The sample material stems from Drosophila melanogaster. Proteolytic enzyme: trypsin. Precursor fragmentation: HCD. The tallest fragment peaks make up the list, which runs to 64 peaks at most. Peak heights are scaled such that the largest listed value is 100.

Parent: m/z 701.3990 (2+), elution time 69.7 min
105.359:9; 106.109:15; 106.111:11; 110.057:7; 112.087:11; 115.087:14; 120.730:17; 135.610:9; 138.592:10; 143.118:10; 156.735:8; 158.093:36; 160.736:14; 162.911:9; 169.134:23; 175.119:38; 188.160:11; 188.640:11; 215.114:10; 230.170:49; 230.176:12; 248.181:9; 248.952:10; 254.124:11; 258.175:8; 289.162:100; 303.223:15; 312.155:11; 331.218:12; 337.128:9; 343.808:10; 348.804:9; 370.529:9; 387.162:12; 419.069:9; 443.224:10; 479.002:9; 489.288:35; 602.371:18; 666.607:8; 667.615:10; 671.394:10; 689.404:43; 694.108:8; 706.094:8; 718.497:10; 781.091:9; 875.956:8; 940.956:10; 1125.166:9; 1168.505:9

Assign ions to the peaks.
{"y3": 289.162, "tag ion": 230.170, "b5": 689.404, "y1": 175.119, "y1-NH3": 158.093, "b3": 489.288, "b4": 602.371, "a1": 303.223, "y4-NH3": 387.162, "b1": 331.218, "imm R-NH3": 112.087, "internal-PVD": 312.155, "b5-H2O": 671.394, "y2-NH3": 215.114}

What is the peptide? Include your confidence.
{"(tmt)-TTGISLPVDGGR": "99%"}

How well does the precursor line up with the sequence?
Calc. m/z 701.3986, error +0.6 ppm.

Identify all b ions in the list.
b1, b3, b4 and b5.

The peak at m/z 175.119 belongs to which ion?
The signal at m/z 175.119 corresponds to y1, namely the last residue (R), charge 1+.